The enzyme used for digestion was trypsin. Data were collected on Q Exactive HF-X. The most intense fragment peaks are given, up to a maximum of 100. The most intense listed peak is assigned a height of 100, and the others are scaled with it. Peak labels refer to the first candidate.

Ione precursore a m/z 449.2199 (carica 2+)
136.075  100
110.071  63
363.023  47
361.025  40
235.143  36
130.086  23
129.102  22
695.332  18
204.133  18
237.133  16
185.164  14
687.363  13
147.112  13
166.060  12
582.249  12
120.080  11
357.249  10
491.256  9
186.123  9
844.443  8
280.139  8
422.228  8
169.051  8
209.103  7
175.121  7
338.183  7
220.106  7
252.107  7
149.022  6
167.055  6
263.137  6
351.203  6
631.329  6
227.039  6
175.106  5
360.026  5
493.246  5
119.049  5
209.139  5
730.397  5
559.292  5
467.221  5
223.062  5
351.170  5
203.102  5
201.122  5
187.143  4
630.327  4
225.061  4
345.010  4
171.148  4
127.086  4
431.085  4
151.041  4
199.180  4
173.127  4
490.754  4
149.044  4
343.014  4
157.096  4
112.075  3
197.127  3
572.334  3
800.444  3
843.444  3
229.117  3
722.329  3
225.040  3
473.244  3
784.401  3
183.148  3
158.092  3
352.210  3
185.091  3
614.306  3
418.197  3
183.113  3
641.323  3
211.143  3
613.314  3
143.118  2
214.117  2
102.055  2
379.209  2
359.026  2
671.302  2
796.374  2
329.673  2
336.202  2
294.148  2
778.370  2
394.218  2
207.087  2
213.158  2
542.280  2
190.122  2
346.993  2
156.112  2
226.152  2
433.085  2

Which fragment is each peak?
175.121 y1 +R, 338.183 y2 +Y, 467.221 y3 +E, 582.249 y4 +D, 695.332 y5 +L, 796.374 y6 +T, 203.102 b2 +TT, 158.092 y1-NH3, 778.370 y6-H2O, 185.091 b2-H2O, 175.106 a2, 102.055 immonium E, 136.075 immonium Y

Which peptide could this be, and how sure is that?
TTLDEYR
Certainty: 0.99

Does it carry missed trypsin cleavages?
No.

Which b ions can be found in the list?
b2.